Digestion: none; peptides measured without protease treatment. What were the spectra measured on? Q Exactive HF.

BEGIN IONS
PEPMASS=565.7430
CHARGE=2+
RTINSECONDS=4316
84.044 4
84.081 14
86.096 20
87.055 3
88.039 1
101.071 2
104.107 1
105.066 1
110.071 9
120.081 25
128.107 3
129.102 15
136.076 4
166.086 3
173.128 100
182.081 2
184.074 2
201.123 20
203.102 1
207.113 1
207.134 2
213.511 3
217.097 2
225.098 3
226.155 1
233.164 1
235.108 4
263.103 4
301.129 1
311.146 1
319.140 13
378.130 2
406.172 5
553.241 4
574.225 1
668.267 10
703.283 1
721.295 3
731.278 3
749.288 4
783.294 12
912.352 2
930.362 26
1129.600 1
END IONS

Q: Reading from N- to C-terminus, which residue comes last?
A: Tyrosine (Y).

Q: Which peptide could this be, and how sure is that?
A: SIFDDFSHY - 99%

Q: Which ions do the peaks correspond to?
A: y1 = 182.081; y2 = 319.140; y3 = 406.172; y4 = 553.241; y5 = 668.267; y6 = 783.294; y7 = 930.362; b2 = 201.123; y2-H2O = 301.129; y7-H2O = 912.352; a2 = 173.128; FS-CO internal = 207.113; FS-H2O internal = 217.097; SH internal = 225.098; FS internal = 235.108; FD internal = 263.103; FDD internal = 378.130; Imm-L/I = 86.096; Imm-D = 88.039; Imm-H = 110.071; Imm-F = 120.081; Imm-Y = 136.076

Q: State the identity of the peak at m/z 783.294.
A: m/z 783.294 is assigned as y6, that is, the last 6 residues (DDFSHY), charge 1+.

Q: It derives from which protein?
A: YTH domain-containing family protein 2 (YTHDF2, Q9Y5A9, Homo sapiens), residues 552 to 560.